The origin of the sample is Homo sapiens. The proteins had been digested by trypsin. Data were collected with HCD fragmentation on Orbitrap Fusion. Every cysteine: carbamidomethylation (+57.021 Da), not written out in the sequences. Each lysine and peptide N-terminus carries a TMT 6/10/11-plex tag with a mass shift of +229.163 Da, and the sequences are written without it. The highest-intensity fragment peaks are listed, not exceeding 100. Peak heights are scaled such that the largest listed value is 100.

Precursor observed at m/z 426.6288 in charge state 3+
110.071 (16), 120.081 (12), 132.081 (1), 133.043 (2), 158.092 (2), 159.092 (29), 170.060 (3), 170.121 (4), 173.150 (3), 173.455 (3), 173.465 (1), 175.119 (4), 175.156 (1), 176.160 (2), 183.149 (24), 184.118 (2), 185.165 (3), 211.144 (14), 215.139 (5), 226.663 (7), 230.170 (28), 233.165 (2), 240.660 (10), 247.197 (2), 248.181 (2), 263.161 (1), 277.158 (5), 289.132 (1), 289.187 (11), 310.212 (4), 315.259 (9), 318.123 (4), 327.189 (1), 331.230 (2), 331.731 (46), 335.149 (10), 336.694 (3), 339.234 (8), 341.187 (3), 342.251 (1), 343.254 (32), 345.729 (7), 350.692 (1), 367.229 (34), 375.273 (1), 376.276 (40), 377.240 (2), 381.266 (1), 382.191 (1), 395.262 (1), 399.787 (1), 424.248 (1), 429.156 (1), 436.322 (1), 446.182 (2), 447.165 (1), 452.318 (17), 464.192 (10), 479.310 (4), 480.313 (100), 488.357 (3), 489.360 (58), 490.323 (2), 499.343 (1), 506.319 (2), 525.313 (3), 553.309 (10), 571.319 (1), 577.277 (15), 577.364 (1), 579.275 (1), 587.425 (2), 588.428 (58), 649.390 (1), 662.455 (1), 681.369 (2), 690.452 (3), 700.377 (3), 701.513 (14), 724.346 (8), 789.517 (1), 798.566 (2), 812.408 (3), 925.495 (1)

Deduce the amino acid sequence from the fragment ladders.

Precursor at m/z 426.6288 and 3+, hence neutral mass 1276.865 Da.

The y ladder begins at 19.018 (water plus a proton) and is read from the C-terminus:
y1 376.276: +357.258 = K(+229.16)
y2 489.360: +113.084 = L/I
y3 588.428: +99.068 = V
y4 701.513: +113.085 = L/I
y5 798.566: +97.053 = P
Between the last y ion and the whole peptide (MH+): 479.31 = a gap consistent with H + L/I, after taking off the terminal +229.16

b series from the N-terminal end, starting value H+ (1.007):
b1 343.254: +342.247 = L/I with the terminal +229.16
b2 480.313: +137.059 = H
b3 577.364: +97.051 = P
b4 690.452: +113.088 = L/I
b5 789.517: +99.065 = V
Last b ion to whole peptide (MH+, less water): 470.34 = a gap consistent with K(+229.16) + L/I

Result: LHPLVIK, 1276.864 Da (calculated). Note that the steps do not separate L from I.

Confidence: 99%
Interpreted peaks: 480.313: b2 | 489.360: y2 | 588.428: y3 | 376.276: y1 | 343.254: b1 | 230.170: cleaved tag | 183.149: int PL-CO | 452.318: a2 | 110.071: immonium H | 211.144: int PL | 701.513: y4 | 289.187: b3 2+ | 240.660: b2 2+ | 315.259: a1 | 345.729: b4 2+ | 310.212: int PLV | 690.452: b4 | 798.566: y5 | 395.262: b5 2+ | 662.455: a4 | 789.517: b5 | 399.787: y5 2+ | 577.364: b3